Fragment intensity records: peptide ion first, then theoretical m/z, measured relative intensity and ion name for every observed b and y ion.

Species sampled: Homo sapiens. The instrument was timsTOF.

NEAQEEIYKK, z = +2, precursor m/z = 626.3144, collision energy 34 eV
438.271	75	y3
551.355	87	y4
572.231	88	b5
680.398	77	y5
701.274	61	b6
809.440	83	y6
814.358	67	b7
937.499	72	y7
1008.536	100	y8
1137.579	90	y9

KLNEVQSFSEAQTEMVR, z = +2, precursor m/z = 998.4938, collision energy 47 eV
946.499	21	b8
1050.488	89	y9
1197.557	44	y10
1233.611	100	b11
1284.589	40	y11
1412.647	86	y12

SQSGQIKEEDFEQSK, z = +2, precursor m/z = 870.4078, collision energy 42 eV
234.145	43	y2
601.294	68	b6
638.314	36	y5
753.341	100	y6
882.384	73	y7
987.474	59	b9
1249.570	27	b11

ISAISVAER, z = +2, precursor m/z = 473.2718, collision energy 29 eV
272.160	37	b3
375.199	42	y3
474.267	28	y4
561.299	100	y5
674.383	68	y6
745.420	69	y7
832.452	90	y8

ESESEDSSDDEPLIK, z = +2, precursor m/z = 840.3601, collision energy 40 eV
217.082	67	b2
346.124	70	b3
373.281	45	y3
470.334	100	y4
562.199	49	b5
599.376	19	y5
677.226	42	b6
714.403	85	y6
764.258	33	b7
829.430	56	y7
916.462	46	y8
1003.494	58	y9
1118.521	41	y10
1247.564	34	y11
1334.596	20	y12

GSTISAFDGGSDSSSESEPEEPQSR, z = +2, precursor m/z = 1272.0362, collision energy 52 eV
487.262	100	y4
616.305	25	y5
745.348	34	y6
779.357	44	b8
842.400	90	y7
1058.475	45	y9
1274.550	55	y11
1650.672	24	y15